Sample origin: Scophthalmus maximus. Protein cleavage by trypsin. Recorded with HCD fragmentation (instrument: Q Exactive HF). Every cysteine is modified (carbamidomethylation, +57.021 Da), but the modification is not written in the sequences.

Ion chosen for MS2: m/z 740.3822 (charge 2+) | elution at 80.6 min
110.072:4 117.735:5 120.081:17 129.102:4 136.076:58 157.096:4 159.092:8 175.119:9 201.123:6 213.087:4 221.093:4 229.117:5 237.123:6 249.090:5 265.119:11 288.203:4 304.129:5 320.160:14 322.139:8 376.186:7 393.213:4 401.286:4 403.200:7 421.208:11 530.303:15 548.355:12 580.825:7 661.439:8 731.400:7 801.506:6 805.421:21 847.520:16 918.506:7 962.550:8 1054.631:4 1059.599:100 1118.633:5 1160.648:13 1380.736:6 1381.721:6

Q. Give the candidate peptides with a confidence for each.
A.
#1 DLFWLPIEQYR: near certain, 99%

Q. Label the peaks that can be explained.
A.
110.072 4 ?
117.735 5 ?
120.081 17 imm. F
129.102 4 ?
136.076 58 imm. Y
157.096 4 ?
159.092 8 imm. W
175.119 9 y1
201.123 6 a2
213.087 4 ?
221.093 4 ?
229.117 5 b2
237.123 6 ?
249.090 5 ?
265.119 11 ?
288.203 4 ?
304.129 5 ?
320.160 14 ?
322.139 8 ?
376.186 7 b3
393.213 4 ?
401.286 4 ?
403.200 7 ?
421.208 11 ?
530.303 15 ?
548.355 12 ?
580.825 7 ?
661.439 8 ?
731.400 7 ?
801.506 6 ?
805.421 21 y6
847.520 16 ?
918.506 7 y7
962.550 8 ?
1054.631 4 ?
1059.599 100 ?
1118.633 5 ?
1160.648 13 ?
1380.736 6 ?
1381.721 6 ?
Apparently also in the isolation window: VGYTPDWIFLLR (2+, m/z 740.41): b2 at 157.096 | y2 at 288.203 | b3 at 320.160 | y3 at 401.286 | b4 at 421.208 | y4 at 548.355 | y5 at 661.439 | y6 at 847.520 | y7 at 962.550 | y8 at 1059.599 | y9 at 1160.648 | y11 at 1380.736